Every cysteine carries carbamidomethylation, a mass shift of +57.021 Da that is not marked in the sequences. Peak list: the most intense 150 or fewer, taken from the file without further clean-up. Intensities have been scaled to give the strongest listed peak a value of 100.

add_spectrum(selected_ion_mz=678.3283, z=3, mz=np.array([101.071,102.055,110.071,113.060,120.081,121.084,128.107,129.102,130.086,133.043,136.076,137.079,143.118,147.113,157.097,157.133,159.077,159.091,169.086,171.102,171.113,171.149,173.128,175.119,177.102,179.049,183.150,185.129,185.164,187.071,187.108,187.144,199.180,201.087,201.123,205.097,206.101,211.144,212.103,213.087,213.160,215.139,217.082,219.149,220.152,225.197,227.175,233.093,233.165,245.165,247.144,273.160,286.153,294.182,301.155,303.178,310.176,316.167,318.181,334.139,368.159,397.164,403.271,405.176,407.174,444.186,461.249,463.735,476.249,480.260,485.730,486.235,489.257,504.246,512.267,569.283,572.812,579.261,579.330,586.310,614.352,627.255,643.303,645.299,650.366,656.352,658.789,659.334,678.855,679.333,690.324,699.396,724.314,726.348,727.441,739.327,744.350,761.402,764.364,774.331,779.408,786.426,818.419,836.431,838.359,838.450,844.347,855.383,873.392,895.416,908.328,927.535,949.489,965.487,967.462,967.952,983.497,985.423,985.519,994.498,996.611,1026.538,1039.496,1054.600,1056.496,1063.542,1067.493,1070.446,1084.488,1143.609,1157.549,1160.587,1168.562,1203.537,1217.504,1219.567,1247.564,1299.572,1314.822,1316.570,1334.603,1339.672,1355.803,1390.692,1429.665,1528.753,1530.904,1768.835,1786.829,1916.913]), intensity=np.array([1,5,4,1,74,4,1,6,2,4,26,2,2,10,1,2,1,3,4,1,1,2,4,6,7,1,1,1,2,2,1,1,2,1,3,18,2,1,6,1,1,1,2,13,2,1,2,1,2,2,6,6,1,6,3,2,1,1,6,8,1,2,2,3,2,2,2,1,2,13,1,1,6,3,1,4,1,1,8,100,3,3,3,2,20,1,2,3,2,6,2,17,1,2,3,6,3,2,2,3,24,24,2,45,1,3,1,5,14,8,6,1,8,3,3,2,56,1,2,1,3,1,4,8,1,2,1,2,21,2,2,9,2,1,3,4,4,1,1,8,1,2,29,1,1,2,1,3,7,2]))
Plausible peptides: {"VFCVHTEPNYSLPWQR": "firm"}
Modifications: only the fixed ones
Error: +0.3 ppm
Matched intensity: 48%
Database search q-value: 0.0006
Order not fixed by the main ion series: none
Ions assigned: [(175.119, "y(1)"), (303.178, "y(2)"), (489.257, "y(3)"), (586.310, "y(4)"), (699.396, "y(5)"), (786.426, "y(6)"), (949.489, "y(7)"), (1160.587, "y(9)"), (764.364, "y(12)(2+)"), (1786.829, "y(14)"), (967.462, "y(15)(2+)"), (247.144, "b(2)"), (407.174, "b(3)"), (643.303, "b(5)"), (744.350, "b(6)"), (873.392, "b(7)"), (485.730, "b(8)(2+)"), (1084.488, "b(9)"), (286.153, "y(2)-17"), (569.283, "y(4)-17"), (1768.835, "y(14)-18"), (855.383, "b(7)-18"), (1316.570, "b(11)-18"), (658.789, "b(11)-18(2+)"), (1429.665, "b(12)-18"), (219.149, "a(2)"), (1056.496, "a(9)"), (173.128, "int SL-28"), (183.150, "int LP-28"), (201.123, "int SL"), (211.144, "int LP"), (212.103, "int PN"), (368.159, "int HTE"), (397.164, "int CVH"), (101.071, "imm(Q)"), (102.055, "imm(E)"), (110.071, "imm(H)"), (120.081, "imm(F)"), (133.043, "imm(C(cam))"), (136.076, "imm(Y)"), (159.091, "imm(W)"), (121.084, "imm(F) 13C"), (137.079, "imm(Y) 13C"), (220.152, "a(2) 13C"), (486.235, "b(8)(2+) 13C")]

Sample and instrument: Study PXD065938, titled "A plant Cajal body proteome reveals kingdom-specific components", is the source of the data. Taxon: Nicotiana benthamiana. Conditions of this sample: material: leaf nuclear fractions and isolated Cajal bodies; extract: fluorescence-activated sorted nuclei and particles, crosslink reversed; method: label-free, Orbitrap Exploris 480, top20 HCD; pooled peak list. The enzyme used for digestion was trypsin. Multiply charged fragments may be listed at their singly charged m/z, since the data were charge-deconvoluted.